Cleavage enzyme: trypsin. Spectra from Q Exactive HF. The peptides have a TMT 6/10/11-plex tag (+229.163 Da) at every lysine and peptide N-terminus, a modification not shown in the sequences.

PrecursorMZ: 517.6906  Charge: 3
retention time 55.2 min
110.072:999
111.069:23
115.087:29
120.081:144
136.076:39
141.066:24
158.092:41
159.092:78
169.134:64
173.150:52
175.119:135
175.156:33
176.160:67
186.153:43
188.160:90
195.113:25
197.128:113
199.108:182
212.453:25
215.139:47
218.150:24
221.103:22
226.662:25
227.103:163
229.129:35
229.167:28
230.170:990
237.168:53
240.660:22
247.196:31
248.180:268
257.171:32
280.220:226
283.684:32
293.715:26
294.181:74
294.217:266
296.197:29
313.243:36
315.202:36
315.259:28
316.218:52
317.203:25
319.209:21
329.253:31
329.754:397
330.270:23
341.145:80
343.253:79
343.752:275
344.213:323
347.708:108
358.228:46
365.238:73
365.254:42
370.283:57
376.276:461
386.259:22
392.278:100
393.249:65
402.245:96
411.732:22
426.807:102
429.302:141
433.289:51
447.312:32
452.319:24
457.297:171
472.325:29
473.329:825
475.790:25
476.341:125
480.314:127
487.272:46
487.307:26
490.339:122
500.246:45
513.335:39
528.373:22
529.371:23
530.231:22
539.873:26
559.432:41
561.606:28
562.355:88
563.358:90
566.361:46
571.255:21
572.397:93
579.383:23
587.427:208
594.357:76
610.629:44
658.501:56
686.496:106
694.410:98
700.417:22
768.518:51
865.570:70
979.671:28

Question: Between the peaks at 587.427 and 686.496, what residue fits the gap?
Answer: A residue mass of 99.068, that of valine (V), matches the observed gap of 99.069.

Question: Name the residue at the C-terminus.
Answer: It is lysine (K).

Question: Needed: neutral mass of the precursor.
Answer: It is 1550.050 Da, since (m/z − 1.00728) × 3 gives that value.

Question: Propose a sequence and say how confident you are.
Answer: KVPPVVPK (95%)

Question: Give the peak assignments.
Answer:
- whole tag, 230.170
- y2, 473.329
- y1, 376.276
- b2^2, 343.752
- b1^2, 294.217
- b1, 587.427
- b5^2, 490.339
- b2, 686.496
- b3^2, 392.278
- y3, 572.397
- int(VPP), 294.181
- y6, 865.570
- int(VPPV), 393.249
- a2, 658.501
- y2^2, 237.168
- y6^2, 433.289
- y5, 768.518
- a1, 559.432
- int(PVV), 296.197
- b5, 979.671
- b6^2, 539.873